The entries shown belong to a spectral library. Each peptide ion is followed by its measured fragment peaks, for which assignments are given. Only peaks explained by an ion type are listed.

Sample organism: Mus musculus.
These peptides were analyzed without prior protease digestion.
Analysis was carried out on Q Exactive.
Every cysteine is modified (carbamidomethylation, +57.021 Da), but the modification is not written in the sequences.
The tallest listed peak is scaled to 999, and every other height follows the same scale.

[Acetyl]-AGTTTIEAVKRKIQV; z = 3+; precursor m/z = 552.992
101.071 58 immonium Q
102.055 83 immonium E
114.055 267 b1
159.077 78 internal GT
171.077 81 b2
187.144 70 internal TI-CO
215.139 51 internal TI
244.130 53 a3
254.113 50 b3-H2O
272.125 66 b3
535.839 59 y9++
743.953 51 y13++
763.462 99 y14-H2O++
941.631 164 y8
1070.658 101 y9
1183.751 322 y10
1284.797 619 y11
1385.844 905 y12
1525.911 381 y14-H2O
1526.883 158 y14-NH3
1543.917 999 y14
Estimated probability: 0.99

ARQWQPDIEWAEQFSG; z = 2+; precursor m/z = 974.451
101.071 93 immonium Q
120.081 553 immonium F
159.091 510 immonium W
201.086 108 internal AE
207.112 48 internal FS-CO
235.107 83 internal FS
240.099 50 internal EQ-H2O
258.108 43 internal EQ
276.134 48 internal QF
329.145 53 internal AEQ
420.183 52 y4-H2O
438.196 53 y4
455.212 53 internal PDIE
542.276 98 b4
670.338 999 b5
691.335 126 b11++
882.420 149 b7
965.453 91 p-H2O++
995.513 130 b8
1124.549 608 b9
1310.614 134 b10
1510.692 555 b12
1785.827 301 b14
Estimated probability: 0.99

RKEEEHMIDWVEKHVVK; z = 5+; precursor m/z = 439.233
102.056 64 immonium E
104.053 87 immonium M
110.072 154 immonium H
129.102 390 y1-H2O
130.086 141 y1-NH3
147.113 156 y1
159.092 222 immonium W
246.181 45 y2
482.310 109 y4
610.408 41 y5
739.448 51 y6
781.395 198 a6
809.388 646 b6
838.519 71 y7
940.430 388 b7
1024.598 81 y8
1025.516 134 a8
1053.514 57 b8
1139.618 170 y9
1168.541 466 b9
1326.628 74 a10
1354.615 78 b10
1829.877 156 b14-H2O
2192.115 999 p
Estimated probability: 0.99

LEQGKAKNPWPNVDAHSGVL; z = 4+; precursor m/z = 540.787
102.056 110 immonium E
110.072 410 immonium H
132.102 605 y1
159.091 101 immonium W
215.139 418 a2
243.134 321 b2
512.274 53 y5
583.321 95 y6
597.314 53 y17+++
698.344 164 y7
779.395 125 y8-H2O
797.411 90 y8
893.455 94 b16++
1008.507 130 y10
1124.620 999 a10
1152.609 446 b10
1363.714 392 b12
1911.951 559 b18-H2O
1929.968 350 b18
Estimated probability: 0.99